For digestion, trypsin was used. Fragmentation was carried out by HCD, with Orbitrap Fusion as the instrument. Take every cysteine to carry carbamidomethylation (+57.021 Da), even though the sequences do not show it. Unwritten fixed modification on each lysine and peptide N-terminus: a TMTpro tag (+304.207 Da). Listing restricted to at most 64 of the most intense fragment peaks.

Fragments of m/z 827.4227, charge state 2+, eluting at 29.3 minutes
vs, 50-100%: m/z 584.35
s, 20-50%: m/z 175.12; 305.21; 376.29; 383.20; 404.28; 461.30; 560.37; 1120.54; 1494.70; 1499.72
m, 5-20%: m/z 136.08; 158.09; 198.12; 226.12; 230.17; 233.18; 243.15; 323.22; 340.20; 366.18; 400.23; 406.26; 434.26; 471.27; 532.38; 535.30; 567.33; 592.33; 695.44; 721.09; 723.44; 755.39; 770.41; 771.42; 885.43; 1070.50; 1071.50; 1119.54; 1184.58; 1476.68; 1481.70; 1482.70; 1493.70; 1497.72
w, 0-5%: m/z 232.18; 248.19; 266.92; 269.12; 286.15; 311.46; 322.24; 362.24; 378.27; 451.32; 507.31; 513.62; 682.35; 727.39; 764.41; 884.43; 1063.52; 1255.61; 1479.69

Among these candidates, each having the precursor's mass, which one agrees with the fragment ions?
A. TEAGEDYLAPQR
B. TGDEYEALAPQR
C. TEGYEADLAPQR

It is C, TEGYEADLAPQR. Ion types: b and y; matched: 8 for A, 6 for B and 12 for C.

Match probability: 0.99
Peaks accounted for:
136.08,immonium Y
158.09,y1-NH3
175.12,y1
286.15,y2-NH3
305.21,intact tag
378.27,a1
383.20,y3-NH3
400.23,y3
406.26,b1
471.27,y4
507.31,a2
535.30,b2
567.33,y5-NH3
584.35,y5
592.33,b3
682.35,y6-NH3
727.39,a4
755.39,b4
770.41,y7
884.43,b5
1070.50,b7
1071.50,b7 13C
1119.54,y10